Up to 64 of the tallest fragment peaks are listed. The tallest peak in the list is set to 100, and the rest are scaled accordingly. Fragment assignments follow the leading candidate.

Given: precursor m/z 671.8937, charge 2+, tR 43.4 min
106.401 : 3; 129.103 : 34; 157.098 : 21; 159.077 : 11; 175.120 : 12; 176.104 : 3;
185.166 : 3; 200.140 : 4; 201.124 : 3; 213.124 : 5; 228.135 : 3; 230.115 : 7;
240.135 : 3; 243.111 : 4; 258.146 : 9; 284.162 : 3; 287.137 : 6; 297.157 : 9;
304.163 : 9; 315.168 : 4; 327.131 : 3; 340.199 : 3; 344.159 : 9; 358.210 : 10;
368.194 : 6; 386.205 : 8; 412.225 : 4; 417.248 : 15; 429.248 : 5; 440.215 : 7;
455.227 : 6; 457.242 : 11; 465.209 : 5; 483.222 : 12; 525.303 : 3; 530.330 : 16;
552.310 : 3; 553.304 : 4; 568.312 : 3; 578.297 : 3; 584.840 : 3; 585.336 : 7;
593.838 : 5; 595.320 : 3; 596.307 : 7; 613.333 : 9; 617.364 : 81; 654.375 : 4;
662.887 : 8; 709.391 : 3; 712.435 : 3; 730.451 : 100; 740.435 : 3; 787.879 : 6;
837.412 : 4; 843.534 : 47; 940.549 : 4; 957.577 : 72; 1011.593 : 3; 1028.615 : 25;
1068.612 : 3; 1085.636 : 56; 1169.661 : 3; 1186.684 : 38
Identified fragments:
- 175.120: y1
- 304.163: y2
- 417.248: y3
- 530.330: y4
- 617.364: y5
- 730.451: y6
- 843.534: y7
- 957.577: y8
- 1028.615: y9
- 1085.636: y10
- 1186.684: y11
- 157.098: b2
- 258.146: b3
- 315.168: b4
- 386.205: b5
- 613.333: b7
- 287.137: y2-NH3
- 712.435: y6-H2O
- 940.549: y8-NH3
- 1011.593: y9-NH3
- 1068.612: y10-NH3
- 1169.661: y11-NH3
- 584.840: y11-H2O++
- 585.336: y11-NH3++
- 240.135: b3-H2O
- 297.157: b4-H2O
- 368.194: b5-H2O
- 483.222: b6-NH3
- 595.320: b7-H2O
- 596.307: b7-NH3
- 709.391: b8-NH3
- 129.103: a2
- 358.210: a5
- 662.887: precursor-H2O++
- 159.077: internal TG
- 200.140: internal NL-CO
- 201.124: internal VT
- 228.135: internal NL
- 230.115: internal TGA
- 243.111: internal GAN
- 344.159: internal TGAN
ID: GVTGANLLSLLER 99%
PTMs: none
Chemical formula: C58H103N17O19
Theoretical neutral mass: 1341.7616 Da
Precursor mass error: +8.4 ppm
Matched intensity: 88%
Cleavages seen: 11 of 12
Species: Nitratidesulfovibrio vulgaris
Residues the ladder does not order: G1-V2

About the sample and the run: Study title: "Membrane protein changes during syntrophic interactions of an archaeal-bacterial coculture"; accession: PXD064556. Species listed for the study: Nitratidesulfovibrio vulgaris str. Hildenborough and Methanococcus maripaludis S2. The study examines how membrane proteins change when the methanogenic archaeon Methanococcus maripaludis grows in syntrophic coculture with the bacterium Desulfovibrio vulgaris. Monocultures of each partner and cocultures were grown anaerobically in CCMA medium to stationary phase, in 5 biological replicates each, and analysed by label-free proteomics. Sample details: material: whole cells; medium: CCMA medium, anaerobic, 37 °C; time: stationary phase. Peptides were produced with trypsin as the protease. MS2 spectra: HCD, acquired on Orbitrap Exploris 480.